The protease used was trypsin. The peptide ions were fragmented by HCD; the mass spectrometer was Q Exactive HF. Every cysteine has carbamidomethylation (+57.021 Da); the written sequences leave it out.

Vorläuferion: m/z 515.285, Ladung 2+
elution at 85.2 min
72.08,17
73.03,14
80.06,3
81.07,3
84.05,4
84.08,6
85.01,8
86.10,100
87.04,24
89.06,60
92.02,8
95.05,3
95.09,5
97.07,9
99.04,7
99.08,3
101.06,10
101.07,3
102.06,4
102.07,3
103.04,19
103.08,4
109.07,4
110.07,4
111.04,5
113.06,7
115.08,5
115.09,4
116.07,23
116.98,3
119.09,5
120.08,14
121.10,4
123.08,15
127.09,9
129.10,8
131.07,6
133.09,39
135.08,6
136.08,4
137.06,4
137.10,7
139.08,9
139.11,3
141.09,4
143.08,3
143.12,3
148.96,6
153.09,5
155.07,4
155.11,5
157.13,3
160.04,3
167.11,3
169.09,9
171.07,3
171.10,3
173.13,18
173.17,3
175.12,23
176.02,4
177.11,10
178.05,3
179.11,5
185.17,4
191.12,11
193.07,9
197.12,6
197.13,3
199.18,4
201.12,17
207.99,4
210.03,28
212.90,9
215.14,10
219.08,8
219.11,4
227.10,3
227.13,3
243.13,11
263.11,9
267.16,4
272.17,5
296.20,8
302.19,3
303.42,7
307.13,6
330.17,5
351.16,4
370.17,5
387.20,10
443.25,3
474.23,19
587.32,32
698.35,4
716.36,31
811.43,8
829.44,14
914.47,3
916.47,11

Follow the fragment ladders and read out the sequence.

For the precursor at m/z 515.285 in charge state 2+, the neutral mass is 1028.555 Da.

y series read C-terminus first; origin at water plus a proton (19.018):
y1 175.12: +156.10 = R
y3 387.20: +212.08 = a gap that could be D + P
y4 474.23: +87.03 = S
y5 587.32: +113.09 = L/I
y6 716.36: +129.04 = E
y7 829.44: +113.08 = L/I
y8 916.47: +87.03 = S
Gap from the last y ion to MH+: 113.09 = L/I

b series, read from the N-terminus, starting from a proton (1.007):
b2 201.12: +200.11 = a gap that could be L/I + S, or T + V
b4 443.25: +242.13 = a gap that could be E + L/I, or K + N

Combined: LSLELS(212.08 Da)R. These steps give only the mass of each gap. Mass does not tell L from I, so L stands for either.

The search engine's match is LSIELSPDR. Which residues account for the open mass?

212.08 Da is PD, whose residues add up to 212.080.
Calculated mass 1028.550 Da; observed 1028.555 Da.

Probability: 99%
Peak annotations: 175.12 y1; 387.20 y3; 474.23 y4; 587.32 y5; 716.36 y6; 829.44 y7; 916.47 y8; 201.12 b2; 443.25 b4; 370.17 y3-NH3; 698.35 y6-H2O; 811.43 y7-H2O; 296.20 b3-H2O; 173.13 a2; 330.17 internal-SIE; 84.05 immonium E-H2O; 86.10 immonium L/I; 102.06 immonium E